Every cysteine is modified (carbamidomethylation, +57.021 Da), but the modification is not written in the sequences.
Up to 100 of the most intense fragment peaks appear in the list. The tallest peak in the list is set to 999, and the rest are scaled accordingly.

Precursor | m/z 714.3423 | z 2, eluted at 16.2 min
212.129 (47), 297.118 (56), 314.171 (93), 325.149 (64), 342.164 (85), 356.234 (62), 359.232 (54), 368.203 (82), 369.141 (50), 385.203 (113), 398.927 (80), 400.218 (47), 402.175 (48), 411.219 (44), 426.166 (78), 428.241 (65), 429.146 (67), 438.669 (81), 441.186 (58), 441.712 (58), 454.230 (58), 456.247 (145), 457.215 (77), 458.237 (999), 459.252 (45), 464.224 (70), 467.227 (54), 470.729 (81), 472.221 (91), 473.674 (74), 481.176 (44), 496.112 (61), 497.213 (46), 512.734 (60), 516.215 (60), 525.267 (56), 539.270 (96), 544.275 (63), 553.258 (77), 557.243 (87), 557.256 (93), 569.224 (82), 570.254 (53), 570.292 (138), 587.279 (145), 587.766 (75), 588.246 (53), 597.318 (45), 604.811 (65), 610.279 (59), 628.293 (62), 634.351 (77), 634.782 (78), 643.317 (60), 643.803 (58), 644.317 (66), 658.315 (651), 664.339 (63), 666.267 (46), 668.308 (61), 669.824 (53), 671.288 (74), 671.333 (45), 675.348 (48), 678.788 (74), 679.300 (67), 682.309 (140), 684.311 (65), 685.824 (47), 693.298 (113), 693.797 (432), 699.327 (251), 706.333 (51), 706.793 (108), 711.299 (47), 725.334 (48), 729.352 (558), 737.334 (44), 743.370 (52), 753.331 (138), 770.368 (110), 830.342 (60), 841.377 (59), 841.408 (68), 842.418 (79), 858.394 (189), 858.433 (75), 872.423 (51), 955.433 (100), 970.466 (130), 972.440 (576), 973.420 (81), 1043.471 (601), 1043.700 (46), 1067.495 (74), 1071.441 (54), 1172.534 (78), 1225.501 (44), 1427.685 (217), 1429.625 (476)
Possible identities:
* AALEANEAAEPGER, probability 99%
PTMs: none; Precursor error: +0.8 ppm; Intensity explained: 52%; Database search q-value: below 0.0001; Order taken from the database: G12-R14
Marked peaks: 314.171 int. ALE, 385.203 b4, 456.247 b5, 458.237 y4, 553.258 b6-NH3, 570.254 y5-NH3, 570.292 b6, 587.279 y5, 634.782 y12-NH3^2, 643.317 y12^2, 658.315 y6, 669.824 y13-H2O^2, 671.333 a7, 682.309 b7-NH3, 699.327 b7, 729.352 y7, 753.331 b8-NH3, 770.368 b8, 841.377 y8-NH3, 841.408 b9, 858.394 y8, 970.466 b10, 972.440 y9, 1043.471 y10, 1067.495 b11, 1172.534 y11, 1427.685 precursor

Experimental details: The sample analysed here came from Brucella abortus. Conditions of this sample: material: cell lysate; extract: Strep-tag affinity pull-down of MpcA (MagStrep XT beads). Proteolysis was carried out with trypsin. The instrument in this experiment was timsTOF Pro.